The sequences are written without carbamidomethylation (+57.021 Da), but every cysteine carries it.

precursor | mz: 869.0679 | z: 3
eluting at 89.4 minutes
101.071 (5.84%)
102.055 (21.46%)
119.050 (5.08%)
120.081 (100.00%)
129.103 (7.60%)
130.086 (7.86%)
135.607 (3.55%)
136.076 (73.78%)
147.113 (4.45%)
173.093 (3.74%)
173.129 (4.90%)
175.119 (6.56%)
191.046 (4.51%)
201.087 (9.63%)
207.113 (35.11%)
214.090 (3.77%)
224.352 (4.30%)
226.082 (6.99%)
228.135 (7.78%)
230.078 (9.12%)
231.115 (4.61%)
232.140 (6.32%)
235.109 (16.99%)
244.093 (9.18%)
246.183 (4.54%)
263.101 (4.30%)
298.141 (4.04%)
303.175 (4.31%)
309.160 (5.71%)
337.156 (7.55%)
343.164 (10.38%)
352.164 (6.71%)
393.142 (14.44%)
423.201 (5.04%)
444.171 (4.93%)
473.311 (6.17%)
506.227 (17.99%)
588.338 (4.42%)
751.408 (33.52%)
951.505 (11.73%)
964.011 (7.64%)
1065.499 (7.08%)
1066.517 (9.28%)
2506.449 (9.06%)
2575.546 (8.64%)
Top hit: AYYGFFAENEAEFDSIYDNLVK [90%]
Elemental formula: C122H165N25O39
Source protein: M3 family oligoendopeptidase (HMPREF9195_00011, A0AA87THH3)
Measured neutral mass: 2604.182 Da
Fragment annotation:
* 102.055 = Imm-E
* 120.081 = Imm-F
* 129.103 = y1-H2O+
* 130.086 = y1-NH3+
* 136.076 = Imm-Y
* 147.113 = y1+
* 173.093 = internal AE-CO
* 201.087 = internal AE
* 207.113 = a2+
* 226.082 = internal EN-H2O
* 228.135 = internal NL
* 230.078 = internal DN
* 235.109 = b2+
* 244.093 = internal EN
* 246.183 = y2+
* 343.164 = internal DNL
* 352.164 = internal GFF
* 393.142 = internal YDN
* 423.201 = internal GFFA
* 444.171 = internal AENE
* 473.311 = y4+
* 506.227 = internal IYDN
* 588.338 = y5+
* 751.408 = y6+
* 951.505 = y8+

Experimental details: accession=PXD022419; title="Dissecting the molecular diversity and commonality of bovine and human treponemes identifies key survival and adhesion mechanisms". Sample conditions: material: cell pellet. Enzyme: trypsin. The instrument in this experiment was Q Exactive.